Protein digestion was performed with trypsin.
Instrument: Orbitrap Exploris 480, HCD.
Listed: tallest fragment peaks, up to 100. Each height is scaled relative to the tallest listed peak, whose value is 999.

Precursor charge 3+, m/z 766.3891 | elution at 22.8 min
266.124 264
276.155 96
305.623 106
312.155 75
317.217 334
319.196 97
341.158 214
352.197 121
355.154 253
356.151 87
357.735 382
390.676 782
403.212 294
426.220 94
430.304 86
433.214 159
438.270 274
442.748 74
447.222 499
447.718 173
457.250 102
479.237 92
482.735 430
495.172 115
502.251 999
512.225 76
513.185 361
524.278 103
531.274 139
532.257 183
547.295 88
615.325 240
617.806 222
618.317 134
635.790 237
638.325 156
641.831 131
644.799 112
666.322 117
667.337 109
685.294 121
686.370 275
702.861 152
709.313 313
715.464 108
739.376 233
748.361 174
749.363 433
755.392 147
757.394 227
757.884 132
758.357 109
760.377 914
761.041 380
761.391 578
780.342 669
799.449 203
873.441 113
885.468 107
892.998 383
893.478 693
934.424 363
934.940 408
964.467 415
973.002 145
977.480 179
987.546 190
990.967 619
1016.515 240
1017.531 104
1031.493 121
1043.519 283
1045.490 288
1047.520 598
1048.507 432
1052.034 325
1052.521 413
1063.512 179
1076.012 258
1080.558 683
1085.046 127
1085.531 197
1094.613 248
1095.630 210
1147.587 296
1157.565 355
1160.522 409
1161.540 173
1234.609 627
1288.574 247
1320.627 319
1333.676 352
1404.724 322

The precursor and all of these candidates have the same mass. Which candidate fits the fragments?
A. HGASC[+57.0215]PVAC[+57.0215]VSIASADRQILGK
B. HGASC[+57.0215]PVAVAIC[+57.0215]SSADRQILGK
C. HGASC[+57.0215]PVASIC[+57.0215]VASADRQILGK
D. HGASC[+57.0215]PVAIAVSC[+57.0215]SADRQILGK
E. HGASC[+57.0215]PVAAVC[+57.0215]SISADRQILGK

HGASC[+57.0215]PVAIAVSC[+57.0215]SADRQILGK, option D.

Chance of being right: 0.99
Interpreted peaks:
p-H2O³⁺: 760.377
b8²⁺: 390.676
y21²⁺: 1080.558
b8: 780.342
y11: 1234.609
b19²⁺: 990.967
b20²⁺: 1047.520
b9²⁺: 447.222
b10²⁺: 482.735
b10: 964.467
y17²⁺: 892.998
y6²⁺: 357.735
b18²⁺: 934.424
b5: 513.185
y12: 1333.676
y3: 317.217
y20²⁺: 1052.034
y13: 1404.724
b7: 709.313
y10: 1147.587
y20-NH3²⁺: 1043.519
b3: 266.124
b21²⁺: 1076.012
b7²⁺: 355.154
y19²⁺: 1016.515
y11²⁺: 617.806
y9: 987.546
y13²⁺: 702.861
y18²⁺: 973.002
b5-H2O: 495.172
y12²⁺: 667.337
b6²⁺: 305.623
y4: 430.304